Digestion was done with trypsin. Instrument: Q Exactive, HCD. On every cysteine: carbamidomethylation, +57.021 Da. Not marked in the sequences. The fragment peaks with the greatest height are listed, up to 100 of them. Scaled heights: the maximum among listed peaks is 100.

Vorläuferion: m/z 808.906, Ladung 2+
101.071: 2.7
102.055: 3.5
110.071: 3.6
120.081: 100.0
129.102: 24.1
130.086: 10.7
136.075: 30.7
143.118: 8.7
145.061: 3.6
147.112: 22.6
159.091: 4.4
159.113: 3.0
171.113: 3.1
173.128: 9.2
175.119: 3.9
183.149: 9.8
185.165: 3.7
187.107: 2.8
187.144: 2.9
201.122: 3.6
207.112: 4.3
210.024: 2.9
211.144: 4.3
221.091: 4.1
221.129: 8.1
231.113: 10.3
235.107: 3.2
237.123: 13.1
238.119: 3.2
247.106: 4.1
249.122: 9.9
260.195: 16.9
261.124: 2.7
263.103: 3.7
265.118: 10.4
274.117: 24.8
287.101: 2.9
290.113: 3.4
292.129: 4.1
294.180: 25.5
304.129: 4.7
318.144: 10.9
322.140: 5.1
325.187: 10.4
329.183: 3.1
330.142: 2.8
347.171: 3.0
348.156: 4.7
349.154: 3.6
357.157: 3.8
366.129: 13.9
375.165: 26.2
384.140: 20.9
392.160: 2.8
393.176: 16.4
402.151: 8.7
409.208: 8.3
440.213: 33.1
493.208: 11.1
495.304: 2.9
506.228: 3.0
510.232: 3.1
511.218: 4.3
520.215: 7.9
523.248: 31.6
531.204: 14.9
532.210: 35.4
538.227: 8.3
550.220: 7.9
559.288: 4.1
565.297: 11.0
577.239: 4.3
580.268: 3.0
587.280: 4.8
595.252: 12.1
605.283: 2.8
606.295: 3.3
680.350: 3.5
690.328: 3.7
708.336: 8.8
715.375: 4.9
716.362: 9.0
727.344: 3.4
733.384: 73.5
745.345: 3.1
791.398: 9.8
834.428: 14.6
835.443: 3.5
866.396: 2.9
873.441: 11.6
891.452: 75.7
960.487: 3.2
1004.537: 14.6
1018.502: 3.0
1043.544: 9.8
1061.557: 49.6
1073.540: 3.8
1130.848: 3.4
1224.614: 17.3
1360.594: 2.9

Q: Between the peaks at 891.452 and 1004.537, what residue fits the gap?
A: Delta = 113.085; match: leucine or isoleucine (L/I) (residue mass 113.084).

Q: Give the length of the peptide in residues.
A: Its length is 15 residues.

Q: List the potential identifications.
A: GSFTYGIGTPINDFK (high)

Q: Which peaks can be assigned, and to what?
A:
ion	m/z
y1	147.112
y2	294.180
y3	409.208
y4	523.248
y6	733.384
y7	834.428
y8	891.452
y9	1004.537
y10	1061.557
y11	1224.614
b2	145.061
b3	292.129
b4	393.176
y1-H2O	129.102
y1-NH3	130.086
y4-NH3	506.228
y6-H2O	715.375
y6-NH3	716.362
y8-H2O	873.441
y10-H2O	1043.544
b3-H2O	274.117
b4-H2O	375.165
b5-H2O	538.227
b6-H2O	595.252
b7-H2O	708.336
b9-H2O	866.396
internal GI-CO	143.118
internal GI	171.113
internal PI-CO	183.149
internal SF-CO	207.112
internal PI	211.144
internal YG	221.091
internal FT-CO	221.129
internal FT-H2O	231.113
internal SF	235.107
internal TY-CO	237.123
internal TY-H2O	247.106
internal FT	249.122
internal DF	263.103
internal TY	265.118
internal TYG-H2O	304.129
internal TYG	322.140
internal PIN	325.187
internal GIGT	329.183
internal PIND	440.213
internal PINDF	587.280
F immonium	120.081
Y immonium	136.075